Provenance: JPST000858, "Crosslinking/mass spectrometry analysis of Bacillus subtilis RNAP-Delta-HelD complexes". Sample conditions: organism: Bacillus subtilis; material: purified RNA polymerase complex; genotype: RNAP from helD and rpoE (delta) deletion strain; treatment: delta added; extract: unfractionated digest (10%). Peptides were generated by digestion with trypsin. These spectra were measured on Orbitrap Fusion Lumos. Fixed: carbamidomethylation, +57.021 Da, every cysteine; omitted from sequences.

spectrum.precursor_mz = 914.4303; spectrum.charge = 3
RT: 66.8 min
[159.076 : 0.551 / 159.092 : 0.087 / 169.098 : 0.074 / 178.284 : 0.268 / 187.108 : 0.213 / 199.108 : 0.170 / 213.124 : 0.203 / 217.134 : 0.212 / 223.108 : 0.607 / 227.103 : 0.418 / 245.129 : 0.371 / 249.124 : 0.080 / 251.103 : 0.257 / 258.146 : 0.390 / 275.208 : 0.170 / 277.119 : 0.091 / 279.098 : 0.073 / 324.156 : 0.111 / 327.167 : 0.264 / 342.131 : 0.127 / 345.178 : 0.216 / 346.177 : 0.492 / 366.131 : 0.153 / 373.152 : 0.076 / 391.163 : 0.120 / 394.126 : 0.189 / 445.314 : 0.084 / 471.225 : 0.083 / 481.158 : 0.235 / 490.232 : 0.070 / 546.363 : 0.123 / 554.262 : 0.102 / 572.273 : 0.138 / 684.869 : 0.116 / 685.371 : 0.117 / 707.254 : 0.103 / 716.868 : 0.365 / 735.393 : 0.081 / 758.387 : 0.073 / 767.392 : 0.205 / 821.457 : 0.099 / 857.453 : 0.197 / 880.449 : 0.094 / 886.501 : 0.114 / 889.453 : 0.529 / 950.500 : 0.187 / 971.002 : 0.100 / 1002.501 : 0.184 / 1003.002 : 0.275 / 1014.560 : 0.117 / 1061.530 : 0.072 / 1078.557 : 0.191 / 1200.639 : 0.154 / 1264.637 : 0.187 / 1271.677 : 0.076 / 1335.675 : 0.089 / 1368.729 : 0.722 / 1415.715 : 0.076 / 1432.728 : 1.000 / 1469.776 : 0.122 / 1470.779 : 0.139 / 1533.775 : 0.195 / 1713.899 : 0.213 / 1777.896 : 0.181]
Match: SAVSYDDPEPFTPAWQEQM[+15.9949]TGIKK
Probability: 0.99
Other possibilities: none
PTMs: oxidation on M19 | Molecular formula: C122H181N29O41S | Calculated monoisotopic mass: 2740.2690 Da | Precursor mass error: +0.0 ppm | Explained intensity: 91% | Bond coverage: 15 of 23 | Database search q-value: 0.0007 | Residues the ladder does not order: S1-A2, Y5-D7, P8-E9, P10-F11, Q18-M19, G21-I22
Assignments: 275.208 is y2, 445.314 is y4, 546.363 is y5, 821.457 is y7, 950.500 is y8, 1078.557 is y9, 1264.637 is y10, 1335.675 is y11, 1432.728 is y12, 716.868 is y12^2, 1533.775 is y13, 767.392 is y13^2, 1777.896 is y15, 889.453 is y15^2, 1002.501 is y17^2, 159.076 is b2, 258.146 is b3, 345.178 is b4, 886.501 is y8-CH4SO, 1014.560 is y9-CH4SO, 1061.530 is y9-NH3, 1200.639 is y10-CH4SO, 1271.677 is y11-CH4SO, 1368.729 is y12-CH4SO, 684.869 is y12-CH4SO^2, 1469.776 is y13-CH4SO, 735.393 is y13-CH4SO^2, 758.387 is y13-H2O^2, 1713.899 is y15-CH4SO, 857.453 is y15-CH4SO^2, 880.449 is y15-H2O^2, 327.167 is b4-H2O, 490.232 is b5-H2O, 169.098 is internal-PA, 187.108 is internal-VS, 199.108 is internal-TP, 217.134 is internal-PF-CO, 223.108 is internal-SY-CO, 227.103 is internal-PE, 245.129 is internal-PF, 249.124 is internal-FT, 251.103 is internal-SY, 279.098 is internal-YD, 324.156 is internal-PEP, 342.131 is internal-DPE, 346.177 is internal-PFT, 366.131 is internal-SYD, 394.126 is internal-YDD, 471.225 is internal-PEPF, 481.158 is internal-SYDD, 572.273 is internal-PEPFT, 159.092 is imm(W), 685.371 is y12-CH4SO^2 iso1, 1003.002 is y17^2 iso1, 1470.779 is y13-CH4SO iso1